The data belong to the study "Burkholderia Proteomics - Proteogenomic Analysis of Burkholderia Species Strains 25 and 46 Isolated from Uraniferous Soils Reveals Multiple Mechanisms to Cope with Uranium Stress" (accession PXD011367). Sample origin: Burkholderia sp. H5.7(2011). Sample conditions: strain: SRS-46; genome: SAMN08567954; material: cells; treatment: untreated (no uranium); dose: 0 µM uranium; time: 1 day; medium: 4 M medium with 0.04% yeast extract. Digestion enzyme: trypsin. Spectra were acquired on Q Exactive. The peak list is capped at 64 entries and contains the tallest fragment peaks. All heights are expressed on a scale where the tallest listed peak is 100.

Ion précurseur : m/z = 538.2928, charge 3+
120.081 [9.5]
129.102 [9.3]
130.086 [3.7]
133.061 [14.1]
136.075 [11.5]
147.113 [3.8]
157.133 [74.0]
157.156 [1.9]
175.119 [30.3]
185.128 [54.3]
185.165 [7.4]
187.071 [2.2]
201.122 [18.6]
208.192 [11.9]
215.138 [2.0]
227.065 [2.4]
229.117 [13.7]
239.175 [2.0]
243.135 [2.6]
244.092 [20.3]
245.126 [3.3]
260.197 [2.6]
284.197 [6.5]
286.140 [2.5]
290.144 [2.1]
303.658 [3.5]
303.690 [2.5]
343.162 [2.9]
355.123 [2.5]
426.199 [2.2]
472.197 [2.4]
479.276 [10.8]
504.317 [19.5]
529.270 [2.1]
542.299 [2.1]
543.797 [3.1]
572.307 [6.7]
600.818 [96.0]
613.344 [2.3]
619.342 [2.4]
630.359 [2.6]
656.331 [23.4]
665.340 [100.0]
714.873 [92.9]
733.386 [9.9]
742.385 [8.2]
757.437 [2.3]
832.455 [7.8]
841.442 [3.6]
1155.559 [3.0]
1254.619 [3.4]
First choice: ALVEGGEVVEALRDR [0.99]
Modifications: none; Elemental formula: C68H117N21O24; Calculated mass: 1611.8580 Da; Observed mass: 1611.857 Da; Residues the ladder does not order: A1-L2, V8-R13
Labelled peaks: 175.12 [y1] | 290.14 [y2] | 479.28 [y8++] | 543.80 [y9++] | 572.31 [y10++] | 600.82 [y11++] | 665.34 [y12++] | 714.87 [y13++] | 185.13 [b2] | 284.20 [b3] | 542.30 [y4-NH3] | 613.34 [y5-NH3] | 742.39 [y6-NH3] | 841.44 [y7-NH3] | 157.13 [a2] | 187.07 [internal-EG] | 201.12 [internal-VE-CO] | 229.12 [internal-VE] | 244.09 [internal-EGG] | 286.14 [internal-VEG] | 343.16 [internal-VEGG]